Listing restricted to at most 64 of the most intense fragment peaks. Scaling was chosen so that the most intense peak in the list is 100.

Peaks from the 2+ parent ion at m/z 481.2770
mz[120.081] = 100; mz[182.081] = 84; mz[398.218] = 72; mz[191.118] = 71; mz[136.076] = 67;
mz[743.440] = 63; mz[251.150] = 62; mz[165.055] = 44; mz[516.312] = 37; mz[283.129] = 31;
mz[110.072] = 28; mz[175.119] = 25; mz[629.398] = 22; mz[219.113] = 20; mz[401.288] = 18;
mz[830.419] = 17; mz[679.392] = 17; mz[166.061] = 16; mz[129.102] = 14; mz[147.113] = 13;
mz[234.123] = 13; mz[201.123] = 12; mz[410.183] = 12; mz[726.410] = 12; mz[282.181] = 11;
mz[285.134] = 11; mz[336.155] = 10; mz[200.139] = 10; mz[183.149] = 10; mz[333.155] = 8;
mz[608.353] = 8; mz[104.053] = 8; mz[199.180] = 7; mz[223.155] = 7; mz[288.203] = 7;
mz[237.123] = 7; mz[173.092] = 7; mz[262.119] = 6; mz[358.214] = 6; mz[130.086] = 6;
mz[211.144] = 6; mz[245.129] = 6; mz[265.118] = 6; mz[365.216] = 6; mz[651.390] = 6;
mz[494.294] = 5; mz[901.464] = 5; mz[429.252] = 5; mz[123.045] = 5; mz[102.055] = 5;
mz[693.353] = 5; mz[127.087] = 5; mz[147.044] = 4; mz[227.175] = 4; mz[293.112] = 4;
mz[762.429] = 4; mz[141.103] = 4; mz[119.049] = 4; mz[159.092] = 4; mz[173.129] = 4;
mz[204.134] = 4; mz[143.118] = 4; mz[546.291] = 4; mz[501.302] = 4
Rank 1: AFNIDIIR, probability 0.99
Molecular formula: C44H72N12O12
Mass error: +0.2 ppm
Share of listed intensity explained: 35%
From protein: Microtubule-actin cross-linking factor 1 isoform X1 (macf1a, A0AB32T8N6)
Protein's organism: Danio rerio
Residues the ladder does not order: A1-F2
Peak labels:
  120.08 F immonium
  175.12 y1
  191.12 a2
  219.11 b2
  288.20 y2
  333.16 b3
  401.29 y3
  516.31 y4
  629.40 y5
  726.41 y6-NH3
  743.44 y6

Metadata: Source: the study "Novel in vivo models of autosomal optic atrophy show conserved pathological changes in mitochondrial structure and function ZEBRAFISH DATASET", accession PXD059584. Sample source (organism): Danio rerio. Conditions of this sample: material: larval heads. Proteins were subjected to digestion with trypsin. The experiment used Q Exactive as its mass spectrometer. The software merged each recognised isotope cluster into one peak at charge 1.